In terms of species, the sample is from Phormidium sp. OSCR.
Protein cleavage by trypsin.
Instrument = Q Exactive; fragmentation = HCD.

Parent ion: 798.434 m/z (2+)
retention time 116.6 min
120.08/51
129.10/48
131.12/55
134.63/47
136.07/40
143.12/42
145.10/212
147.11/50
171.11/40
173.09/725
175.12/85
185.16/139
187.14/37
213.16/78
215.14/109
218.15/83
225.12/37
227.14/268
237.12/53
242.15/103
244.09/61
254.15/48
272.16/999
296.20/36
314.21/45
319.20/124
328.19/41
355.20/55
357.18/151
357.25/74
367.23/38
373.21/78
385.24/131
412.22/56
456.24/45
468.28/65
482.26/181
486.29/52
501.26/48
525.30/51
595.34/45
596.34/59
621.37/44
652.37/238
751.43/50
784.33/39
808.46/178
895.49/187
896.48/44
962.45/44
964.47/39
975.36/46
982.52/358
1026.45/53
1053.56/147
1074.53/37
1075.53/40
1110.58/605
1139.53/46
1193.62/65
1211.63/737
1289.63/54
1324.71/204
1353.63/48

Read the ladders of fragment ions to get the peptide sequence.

Precursor m/z = 798.434, charge = 2+, neutral mass = 1594.853 Da.

Reading the y ions from the C-terminus, with water plus a proton (19.018) as the start:
y1 147.11: +128.09 = K
y2 218.15: +71.04 = A
y3 319.20: +101.05 = T
y4 482.26: +163.06 = Y
y5 595.34: +113.08 = L/I
y6 652.37: +57.03 = G
y7 751.43: +99.06 = V
y8 808.46: +57.03 = G
y9 895.49: +87.03 = S
y10 982.52: +87.03 = S
y11 1053.56: +71.04 = A
y12 1110.58: +57.02 = G
y13 1211.63: +101.05 = T
y14 1324.71: +113.08 = L/I
What is left from the last y ion to MH+: 271.15 = residues left unassigned

b series read N-terminus first; origin at a proton (1.007):
b2 173.09: +172.08 = a gap (could be A + T, in either order)
b3 272.16: +99.07 = V
b4 385.24: +113.08 = L/I
b5 486.29: +101.05 = T

These steps get as far as [gap 172.08]VLTGASSGVGLYTAK, leaving the gaps open. L = Leu or Ile.

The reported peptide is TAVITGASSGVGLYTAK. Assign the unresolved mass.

172.08 Da is TA, whose residues add up to 172.085.
Its calculated mass is 1594.857 Da, and the precursor gives 1594.853.

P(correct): 0.99
Identified fragments: 129.10 y1-H2O; 136.07 immonium Y; 143.12 internal AV-CO; 145.10 a2; 147.11 y1; 171.11 internal AV; 173.09 b2; 185.16 internal VI-CO; 187.14 internal IT-CO; 213.16 internal VI; 215.14 internal IT; 218.15 y2; 254.15 b3-H2O; 272.16 b3; 296.20 internal VIT-H2O; 314.21 internal VIT; 319.20 y3; 357.25 a4; 367.23 b4-H2O; 385.24 b4; 468.28 b5-H2O; 482.26 y4; 486.29 b5; 525.30 b6-H2O; 595.34 y5; 596.34 b7-H2O; 652.37 y6; 751.43 y7; 808.46 y8; 895.49 y9; 982.52 y10; 1053.56 y11; 1110.58 y12; 1193.62 y13-H2O; 1211.63 y13; 1324.71 y14